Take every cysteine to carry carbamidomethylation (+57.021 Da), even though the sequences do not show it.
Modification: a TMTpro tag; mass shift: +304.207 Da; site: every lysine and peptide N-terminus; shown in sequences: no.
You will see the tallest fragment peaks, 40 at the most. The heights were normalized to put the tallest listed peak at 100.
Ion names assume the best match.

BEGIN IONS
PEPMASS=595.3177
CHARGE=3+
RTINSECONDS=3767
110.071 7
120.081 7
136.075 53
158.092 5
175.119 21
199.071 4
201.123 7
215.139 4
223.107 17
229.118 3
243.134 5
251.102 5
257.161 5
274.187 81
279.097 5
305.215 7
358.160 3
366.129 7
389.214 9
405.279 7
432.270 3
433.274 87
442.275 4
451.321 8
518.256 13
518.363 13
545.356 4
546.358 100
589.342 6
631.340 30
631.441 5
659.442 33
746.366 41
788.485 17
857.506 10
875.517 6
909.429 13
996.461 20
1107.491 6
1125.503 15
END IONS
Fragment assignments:
  136.08 Y immonium
  158.09 y1-NH3
  175.12 y1
  201.12 internal-DI-CO
  215.14 internal-LE-CO
  223.11 internal-SY-CO
  229.12 internal-DI
  243.13 internal-LE
  251.10 internal-SY
  257.16 y2-NH3
  274.19 y2
  279.10 internal-YD
  305.22 tag ion
  358.16 internal-DIE
  366.13 internal-SYD
  389.21 y3
  405.28 a1
  433.27 b1
  518.26 y4
  518.36 a2
  546.36 b2
  631.34 y5
  631.44 a3
  659.44 b3
  746.37 y6
  788.49 b4
  857.51 b5-H2O
  875.52 b5
  909.43 y7
  996.46 y8
  1107.49 y9-H2O
  1125.50 y9
Peptide: QLLESYDIEDVR, 99%
Modifications: only the fixed ones
Precursor mass error: -0.7 ppm
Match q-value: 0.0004
Protein's organism: Homo sapiens
Order not fixed by the main ion series: none

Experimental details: The sample analysed here came from Homo sapiens. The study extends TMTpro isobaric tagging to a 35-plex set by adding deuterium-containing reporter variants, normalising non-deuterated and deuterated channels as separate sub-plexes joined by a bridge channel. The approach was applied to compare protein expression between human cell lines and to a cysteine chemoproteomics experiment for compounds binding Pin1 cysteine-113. Conditions of this sample: material: cells. The proteins were cleaved with trypsin. Method used for fragmentation: HCD.